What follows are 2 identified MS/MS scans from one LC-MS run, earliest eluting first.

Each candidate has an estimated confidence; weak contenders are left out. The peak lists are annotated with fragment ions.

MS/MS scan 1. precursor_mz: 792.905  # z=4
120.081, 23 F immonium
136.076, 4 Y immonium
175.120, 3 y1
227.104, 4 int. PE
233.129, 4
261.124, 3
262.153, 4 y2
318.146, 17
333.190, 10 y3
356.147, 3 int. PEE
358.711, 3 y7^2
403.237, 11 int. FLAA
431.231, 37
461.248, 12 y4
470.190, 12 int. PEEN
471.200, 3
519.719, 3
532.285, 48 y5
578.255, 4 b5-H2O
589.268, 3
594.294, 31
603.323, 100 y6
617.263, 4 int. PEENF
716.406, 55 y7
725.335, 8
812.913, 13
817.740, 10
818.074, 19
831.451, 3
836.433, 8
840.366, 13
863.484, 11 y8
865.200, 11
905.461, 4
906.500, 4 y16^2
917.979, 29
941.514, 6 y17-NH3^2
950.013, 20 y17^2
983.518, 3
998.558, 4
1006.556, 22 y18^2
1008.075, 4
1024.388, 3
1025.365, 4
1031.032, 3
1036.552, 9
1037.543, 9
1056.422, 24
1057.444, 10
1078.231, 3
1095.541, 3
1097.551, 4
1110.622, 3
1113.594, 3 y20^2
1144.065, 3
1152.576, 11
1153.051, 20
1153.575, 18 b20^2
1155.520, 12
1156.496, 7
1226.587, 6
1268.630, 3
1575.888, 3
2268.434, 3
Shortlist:
- [Acetyl]-YGGIYMDTDVISIRPIPEENFLAAQASR [90%]

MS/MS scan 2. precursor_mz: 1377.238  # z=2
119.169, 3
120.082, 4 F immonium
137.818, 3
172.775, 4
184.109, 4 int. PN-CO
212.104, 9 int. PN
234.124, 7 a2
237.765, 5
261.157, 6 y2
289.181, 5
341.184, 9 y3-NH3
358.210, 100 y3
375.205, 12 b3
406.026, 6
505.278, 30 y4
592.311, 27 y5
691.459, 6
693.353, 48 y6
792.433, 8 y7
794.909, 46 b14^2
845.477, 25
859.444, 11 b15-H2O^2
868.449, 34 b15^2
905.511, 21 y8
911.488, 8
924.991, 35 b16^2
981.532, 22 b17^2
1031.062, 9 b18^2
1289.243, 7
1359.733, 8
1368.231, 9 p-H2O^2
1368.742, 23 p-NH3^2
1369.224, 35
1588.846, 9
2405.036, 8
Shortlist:
- NFIVQSRPEFAALDFILVTSFPNK [90%]

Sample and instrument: The sample under study is from Homo sapiens. Cleavage enzyme: trypsin. Peptides were fragmented with HCD.